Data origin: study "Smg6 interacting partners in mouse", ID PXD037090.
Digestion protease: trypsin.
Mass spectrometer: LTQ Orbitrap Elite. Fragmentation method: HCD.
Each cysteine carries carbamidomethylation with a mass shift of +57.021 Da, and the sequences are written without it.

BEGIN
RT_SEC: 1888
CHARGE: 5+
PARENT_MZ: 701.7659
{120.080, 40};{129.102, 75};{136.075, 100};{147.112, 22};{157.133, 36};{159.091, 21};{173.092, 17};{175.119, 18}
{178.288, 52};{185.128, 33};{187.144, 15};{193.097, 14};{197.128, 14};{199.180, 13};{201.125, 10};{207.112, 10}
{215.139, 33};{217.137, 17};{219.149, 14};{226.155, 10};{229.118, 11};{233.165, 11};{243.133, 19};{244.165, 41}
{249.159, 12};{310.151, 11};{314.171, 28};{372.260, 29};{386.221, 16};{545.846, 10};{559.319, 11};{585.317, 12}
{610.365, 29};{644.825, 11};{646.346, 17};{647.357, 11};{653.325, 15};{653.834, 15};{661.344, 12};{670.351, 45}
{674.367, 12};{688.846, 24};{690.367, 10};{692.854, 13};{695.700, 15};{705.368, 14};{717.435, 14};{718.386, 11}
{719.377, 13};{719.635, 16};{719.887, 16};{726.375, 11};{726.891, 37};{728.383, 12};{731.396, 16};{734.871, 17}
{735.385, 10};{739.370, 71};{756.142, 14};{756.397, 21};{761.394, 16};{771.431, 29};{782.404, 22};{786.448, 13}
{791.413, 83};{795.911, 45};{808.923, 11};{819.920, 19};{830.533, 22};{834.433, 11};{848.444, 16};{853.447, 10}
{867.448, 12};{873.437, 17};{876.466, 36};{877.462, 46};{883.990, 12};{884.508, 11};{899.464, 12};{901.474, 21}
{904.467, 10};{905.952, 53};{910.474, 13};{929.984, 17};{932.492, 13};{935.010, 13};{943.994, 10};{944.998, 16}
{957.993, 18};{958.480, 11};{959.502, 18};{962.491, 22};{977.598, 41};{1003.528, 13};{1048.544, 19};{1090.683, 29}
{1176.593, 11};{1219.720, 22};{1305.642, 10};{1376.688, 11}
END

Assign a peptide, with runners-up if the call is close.
TAHKNGSTLKETAIELGYLTAEQFDEWVKPK (0.99)

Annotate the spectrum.
147.112: y(1) | 244.165: y(2) | 372.260: y(3) | 786.448: y(6) | 901.474: y(7) | 1048.544: y(8) | 1176.593: y(9) | 1305.642: y(10) | 653.325: y(10)(2+) | 1376.688: y(11) | 688.846: y(11)(2+) | 739.370: y(12)(2+) | 795.911: y(13)(2+) | 905.952: y(15)(2+) | 962.491: y(16)(2+) | 173.092: b(2) | 310.151: b(3) | 910.474: b(9) | 670.351: b(13)(2+) | 726.891: b(14)(2+) | 791.413: b(15)(2+) | 876.466: b(17)(2+) | 957.993: b(18)(2+) | 129.102: y(1)-18 | 226.155: y(2)-18 | 661.344: b(13)-18(2+) | 782.404: b(15)-18(2+) | 157.133: AI-28 internal | 185.128: AI internal | 187.144: TL-28 internal | 197.128: TL-18 internal | 215.139: TL internal | 243.133: IE internal | 314.171: AIE internal | 120.080: imm(F) | 136.075: imm(Y) | 159.091: imm(W)

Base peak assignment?
m/z 136.075 is labelled imm(Y), which refers to the immonium ion of tyrosine.

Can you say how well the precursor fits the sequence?
That is an error of -0.2 ppm, since the calculated m/z is 701.7660.

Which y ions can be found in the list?
y1, y2, y3, y6, y7, y8, y9, y10, y11, y12, y13, y15 and y16.

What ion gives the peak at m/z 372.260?
The ion observed at m/z 372.260 is y(3). It represents the last 3 residues (KPK), charge 1+.